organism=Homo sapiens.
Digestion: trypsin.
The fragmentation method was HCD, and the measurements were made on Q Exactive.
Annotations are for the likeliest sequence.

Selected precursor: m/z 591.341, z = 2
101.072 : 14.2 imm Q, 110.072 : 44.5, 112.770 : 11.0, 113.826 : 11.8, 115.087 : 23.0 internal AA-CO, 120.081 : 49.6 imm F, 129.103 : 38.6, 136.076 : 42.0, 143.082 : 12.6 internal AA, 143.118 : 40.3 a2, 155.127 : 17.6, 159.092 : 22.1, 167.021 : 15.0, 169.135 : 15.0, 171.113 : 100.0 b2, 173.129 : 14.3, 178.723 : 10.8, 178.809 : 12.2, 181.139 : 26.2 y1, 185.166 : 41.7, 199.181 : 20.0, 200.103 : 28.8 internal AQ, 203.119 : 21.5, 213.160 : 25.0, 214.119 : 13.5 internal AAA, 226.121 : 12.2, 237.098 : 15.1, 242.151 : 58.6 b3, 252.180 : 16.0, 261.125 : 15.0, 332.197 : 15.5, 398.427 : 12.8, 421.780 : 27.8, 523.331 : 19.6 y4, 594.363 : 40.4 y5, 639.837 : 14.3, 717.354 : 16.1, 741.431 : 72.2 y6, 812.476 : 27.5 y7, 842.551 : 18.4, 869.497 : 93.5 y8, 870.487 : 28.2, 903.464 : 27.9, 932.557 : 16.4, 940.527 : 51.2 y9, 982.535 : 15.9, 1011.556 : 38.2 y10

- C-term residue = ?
  It is arginine (R).

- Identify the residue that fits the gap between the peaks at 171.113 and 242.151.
  Here the gap is 71.038, a match for alanine (A) with its residue mass of 71.037.

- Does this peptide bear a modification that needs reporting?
  Yes. Reportable: a heavy SILAC label on R12.

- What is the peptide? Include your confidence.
  VAAAGAFAQTLR[Label:13C(6)]
Certainty: 0.99

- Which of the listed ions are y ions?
  y1, y4, y5, y6, y7, y8, y9 and y10.

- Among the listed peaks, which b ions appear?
  b2 and b3.

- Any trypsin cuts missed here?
  Missed sites: 0.